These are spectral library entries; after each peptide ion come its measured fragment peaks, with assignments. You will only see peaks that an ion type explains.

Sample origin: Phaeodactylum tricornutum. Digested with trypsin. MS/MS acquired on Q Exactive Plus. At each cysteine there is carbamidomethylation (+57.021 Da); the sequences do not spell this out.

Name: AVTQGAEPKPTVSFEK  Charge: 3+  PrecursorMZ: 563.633
120.0802  0.25 imm. F
129.0653  0.07 GA internal
129.1016  0.62 y1-H2O
130.0856  0.18 y1-NH3
143.1171  1.00 a2
147.1119  0.21 y1
158.0914  0.04 QG-CO internal
171.1118  0.36 b2
173.0913  0.05 AE-CO internal
173.1273  0.09 VT-CO internal
181.0962  0.04 PT-H2O internal
183.1114  0.07 VT-H2O internal
186.0862  0.05 QG internal
199.1064  0.03 PT internal
201.0863  0.05 AE internal
201.1220  0.11 VT internal
212.1016  0.09 TQ-H2O internal
226.1536  0.35 PK internal
227.1012  0.04 EP internal
230.1122  0.23 TQ internal
244.1645  0.04 a3
258.1429  0.13 y2-H2O
272.1607  0.04 b3
276.1535  0.08 y2
287.1323  0.10 TQG internal
358.1706  0.07 TQGA internal
404.2144  0.08 y7^2+
423.2229  0.05 y3
510.2533  0.13 y4
516.7866  0.09 y9^2+
523.3251  0.05 PKPTV internal
572.3055  0.06 y10-H2O^2+
609.3223  0.05 y5
645.3386  0.19 y12^2+
700.3623  0.04 y13-H2O^2+
700.8552  0.11 y13-NH3^2+
709.3666  0.05 y13^2+
751.3812  0.05 y14-NH3^2+
759.8875  0.16 y14^2+
789.4012  0.04 y7-H2O
807.4191  0.46 y7
935.5099  0.05 y8
1032.5652  0.30 y9
1289.6729  0.08 y12
Match confidence: 0.99

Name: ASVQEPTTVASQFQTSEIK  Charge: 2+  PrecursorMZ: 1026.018
147.1124  0.07 y1
159.0759  0.06 b2
159.1117  0.02 SV-CO internal
171.1122  0.03 VA internal
181.0960  0.03 PT-H2O internal
187.1071  0.07 SV internal
199.1069  0.06 PT internal
201.1235  0.02 TV internal
212.1018  0.03 QT-H2O internal
216.0970  0.02 SQ internal
228.1337  0.32 VQ internal
230.1129  0.07 QT internal
240.0978  0.10 QE-H2O internal
240.1335  0.30 b3-H2O
258.1077  0.29 QE internal
258.1450  0.07 b3
260.1962  0.07 y2
276.1351  0.05 QF internal
282.1444  0.08 PTT-H2O internal
300.1539  0.02 PTT internal
315.1652  0.08 SVQ internal
357.1759  0.10 VQE internal
369.1773  0.07 b4-NH3
371.2294  0.03 y3-H2O
386.2040  0.14 b4
444.2105  0.03 SVQE internal
476.2708  0.09 y4
497.2336  0.09 b5-H2O
515.2449  0.18 b5
577.3192  0.11 y5
705.3778  0.10 y6
768.8956  0.03 y14^2+
796.3821  0.02 b8-H2O
814.3987  0.03 b8
852.4441  0.19 y7
888.4403  0.03 y16-H2O^2+
980.5026  0.07 y8
1067.5385  0.31 y9
1138.5718  0.50 y10
1237.6423  0.20 y11
1338.6841  0.13 y12
1439.7448  0.06 y13
1518.7716  0.10 y14-H2O
1536.7849  1.00 y14
1647.8087  0.02 y15-H2O
1665.8325  0.13 y15
Match confidence: 0.99

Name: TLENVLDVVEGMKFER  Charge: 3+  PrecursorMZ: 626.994
158.0917  0.02 y1-NH3
171.1482  0.02 VV-CO internal
175.1181  0.14 y1
185.1640  0.05 VL-CO internal
186.1228  0.11 NV-CO internal
187.1433  1.00 a2
197.1276  0.03 b2-H2O
199.1431  0.02 VV internal
201.1224  0.03 LD-CO internal
213.1587  0.03 VL internal
214.1175  0.08 NV internal
215.1382  0.24 b2
226.0812  0.07 EN-H2O internal
229.1173  0.05 LD internal
243.1327  0.03 LE internal
244.0916  0.19 EN internal
304.1599  0.02 y2
314.1701  0.02 DVV internal
325.1491  0.08 ENV-H2O internal
327.2027  0.02 NVL internal
328.1848  0.11 VLD internal
343.1595  0.10 ENV internal
344.1759  0.02 b3
357.1746  0.02 LEN internal
427.2541  0.02 VLDV internal
439.7086  0.02 y7-H2O^2+
442.2305  0.04 NVLD internal
448.7164  0.03 y7^2+
451.2280  0.06 y3
458.2270  0.02 b4
498.2495  0.07 y8^2+
547.7844  0.06 y9^2+
557.2867  0.02 b5
579.3234  0.05 y4
605.2977  0.09 y10^2+
661.8389  0.12 y11^2+
710.3592  0.03 y5
711.3691  0.04 y12^2+
767.3828  0.22 y6
832.9137  0.03 y14^2+
878.4125  0.02 y7-H2O
879.4027  0.02 y7-NH3
896.4243  0.27 y7
995.4936  0.25 y8
1094.5629  0.13 y9
1209.5872  0.22 y10
1322.6705  0.12 y11
Match confidence: 0.99

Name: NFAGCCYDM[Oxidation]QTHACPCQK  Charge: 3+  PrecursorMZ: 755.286
234.1232  1.00 a2
245.0924  0.08 b2-NH3
257.1606  0.06 y2-H2O
258.0902  0.08 CP internal
258.1448  0.10 y2-NH3
262.1178  0.60 b2
275.1689  0.09 y2
276.1345  0.10 FAG internal
289.0942  0.07 CQ internal
315.1435  0.06 b3-H2O
316.1241  0.08 b3-NH3
333.1548  0.31 b3
378.0883  0.06 GCC internal
435.2003  0.06 y3
532.2536  0.52 y4
692.2797  0.26 y5
763.3211  0.13 y6
900.3841  0.09 y7
966.3604  0.07 y15^2+
1001.4305  0.20 y8
Match confidence: 0.99

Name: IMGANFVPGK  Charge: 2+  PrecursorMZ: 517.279
72.0813  0.11 imm. V
84.0812  0.06 imm. K-NH3
86.0968  1.00 imm. L/I
87.0558  0.02 imm. N
104.0530  0.05 imm. M
120.0807  0.19 imm. F
129.1020  0.09 y1-H2O
130.0860  0.03 y1-NH3
147.1123  0.06 y1
155.0810  0.02 PG internal
169.1331  0.26 VP-CO internal
186.1229  0.03 y2-H2O
189.0689  0.01 MG internal
197.1280  0.02 VP internal
204.1337  0.07 y2
217.1362  0.22 a2
243.1088  0.04 GAN internal
245.1308  0.03 b2
262.1174  0.02 NF internal
283.1742  0.02 y3-H2O
301.1862  0.33 y3
302.1528  0.02 b3
374.1495  0.01 MGAN internal
390.1750  0.06 GANF internal
400.2524  0.02 y4
789.4215  0.04 y8
Match confidence: 0.99

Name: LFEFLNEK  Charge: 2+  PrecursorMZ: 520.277
84.0448  0.06 imm. E-H2O
84.0811  0.08 imm. K-NH3
86.0968  1.00 imm. L/I
102.0550  0.03 imm. E
120.0806  0.66 imm. F
129.1019  0.10 y1-H2O
130.0859  0.05 y1-NH3
147.1122  0.12 y1
216.0971  0.02 NE-CO internal
226.0811  0.02 NE-H2O internal
228.1337  0.04 LN internal
233.1641  0.42 a2
243.1334  0.03 y4-H2O^2+
244.0919  0.05 NE internal
249.1226  0.06 FE-CO internal
258.1436  0.07 y2-H2O
259.1077  0.02 FE-H2O internal
261.1589  0.10 b2
276.1519  0.04 y2
277.1171  0.12 FE internal
357.1761  0.03 LNE internal
372.1902  0.03 b3-H2O
373.1713  0.06 y3-NH3
375.2018  0.02 FLN internal
390.1970  0.16 b3
424.1856  0.03 FEF internal
486.2534  0.02 y4-NH3
503.2817  0.08 y4
650.3478  0.10 b5
761.3807  0.04 y6-H2O
779.3891  0.15 y6
926.4532  0.05 y7
Match confidence: 0.99